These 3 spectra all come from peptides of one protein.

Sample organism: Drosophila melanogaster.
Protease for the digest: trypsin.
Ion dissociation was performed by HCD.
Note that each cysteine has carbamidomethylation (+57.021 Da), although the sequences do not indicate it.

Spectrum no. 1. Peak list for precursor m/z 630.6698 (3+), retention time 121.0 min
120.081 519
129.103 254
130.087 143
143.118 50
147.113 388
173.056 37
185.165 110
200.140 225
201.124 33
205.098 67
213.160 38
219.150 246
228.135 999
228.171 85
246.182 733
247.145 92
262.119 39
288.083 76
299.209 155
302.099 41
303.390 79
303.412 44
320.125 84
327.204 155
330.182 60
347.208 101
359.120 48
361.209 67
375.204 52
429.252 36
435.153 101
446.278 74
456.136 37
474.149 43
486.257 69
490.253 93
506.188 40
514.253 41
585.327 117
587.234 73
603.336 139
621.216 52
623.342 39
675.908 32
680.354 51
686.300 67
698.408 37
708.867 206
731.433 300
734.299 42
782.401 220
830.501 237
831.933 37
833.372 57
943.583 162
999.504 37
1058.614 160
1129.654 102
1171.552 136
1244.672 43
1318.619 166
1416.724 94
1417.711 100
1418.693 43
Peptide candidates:
1. GGIVFGDDADLVKLEDVK (99%)
Assigned peaks:
120.08  imm. F
129.10  y1-H2O
130.09  y1-NH3
147.11  y1
173.06  int(GD)
185.17  int(IV-CO)
200.14  a3
205.10  int(FG)
213.16  int(IV)
219.15  int(VF-CO)
228.14  b3
228.17  y2-H2O
246.18  y2
247.15  int(VF)
288.08  int(GDD)
299.21  a4
302.10  int(DDA)
320.13  int(FGD)
327.20  b4
359.12  int(GDDA)
361.21  y3
435.15  int(FGDD)
486.26  int(KLED)
490.25  y4
585.33  y5-H2O
603.34  y5
680.35  y12++
708.87  y13++
731.43  y6
782.40  y14++
830.50  y7
831.93  y15++
943.58  y8
1058.61  y9
1129.65  y10
1244.67  y11
1416.72  y13

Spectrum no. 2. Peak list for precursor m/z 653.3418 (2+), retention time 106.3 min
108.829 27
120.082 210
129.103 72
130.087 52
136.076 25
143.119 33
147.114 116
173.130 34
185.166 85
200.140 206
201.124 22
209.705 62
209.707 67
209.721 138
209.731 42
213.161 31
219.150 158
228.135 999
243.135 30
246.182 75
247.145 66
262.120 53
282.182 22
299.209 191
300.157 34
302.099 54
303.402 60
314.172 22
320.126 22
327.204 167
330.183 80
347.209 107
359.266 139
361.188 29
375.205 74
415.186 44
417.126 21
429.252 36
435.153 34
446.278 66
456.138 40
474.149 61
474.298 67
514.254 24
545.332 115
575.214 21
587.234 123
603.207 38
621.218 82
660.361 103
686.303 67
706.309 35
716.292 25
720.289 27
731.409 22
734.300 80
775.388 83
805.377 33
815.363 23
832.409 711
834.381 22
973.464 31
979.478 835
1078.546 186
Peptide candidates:
1. GGIVFGDDADLVK (99%)
Assigned peaks:
120.08  imm. F
129.10  y1-H2O
130.09  y1-NH3
147.11  y1
185.17  int(IV-CO)
200.14  a3
213.16  int(IV)
219.15  int(VF-CO)
228.14  b3
246.18  y2
247.15  int(VF)
299.21  a4
300.16  int(ADL)
302.10  int(DDA)
320.13  int(FGD)
327.20  b4
359.27  y3
415.19  int(DADL)
417.13  int(DDAD)
435.15  int(FGDD)
474.30  y4
545.33  y5
660.36  y6
775.39  y7
832.41  y8
979.48  y9
1078.55  y10

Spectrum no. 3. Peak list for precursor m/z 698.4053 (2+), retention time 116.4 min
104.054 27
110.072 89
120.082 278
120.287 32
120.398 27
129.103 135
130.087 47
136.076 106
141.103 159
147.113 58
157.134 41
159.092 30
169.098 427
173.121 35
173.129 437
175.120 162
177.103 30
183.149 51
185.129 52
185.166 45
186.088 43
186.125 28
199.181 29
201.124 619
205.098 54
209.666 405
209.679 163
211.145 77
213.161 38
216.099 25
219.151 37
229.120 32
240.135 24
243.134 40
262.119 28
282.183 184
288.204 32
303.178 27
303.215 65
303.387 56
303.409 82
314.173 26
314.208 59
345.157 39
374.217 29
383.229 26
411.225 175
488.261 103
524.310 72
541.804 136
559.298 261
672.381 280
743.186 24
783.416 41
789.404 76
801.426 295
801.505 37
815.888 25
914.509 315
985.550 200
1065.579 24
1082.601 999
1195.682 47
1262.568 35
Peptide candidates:
1. SIIPALELANAQR (99%)
Assigned peaks:
141.10  int(PA-CO)
157.13  int(AL-CO)
169.10  int(PA)
173.13  a2
175.12  y1
183.15  int(IP-CO)
185.13  int(AL)
186.09  int(AN)
201.12  b2
211.15  int(IP)
243.13  int(LE)
282.18  int(IPA)
303.18  y2
314.17  int(ALE)
314.21  b3
374.22  y3
411.23  int(PALE)
488.26  y4
524.31  int(PALEL)
541.80  y10++
559.30  y5
672.38  y6
783.42  y7-H2O
801.43  y7
914.51  y8
985.55  y9
1065.58  y10-NH3
1082.60  y10
1195.68  y11

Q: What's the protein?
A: Heat shock protein 60A (Hsp60A, O02649).

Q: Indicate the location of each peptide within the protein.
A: SIIPALELANAQR (252-264), GGIVFGDDADLVK (317-329), GGIVFGDDADLVKLEDVK (317-334).

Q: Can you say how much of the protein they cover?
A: Covered residues: 31/573 (5%).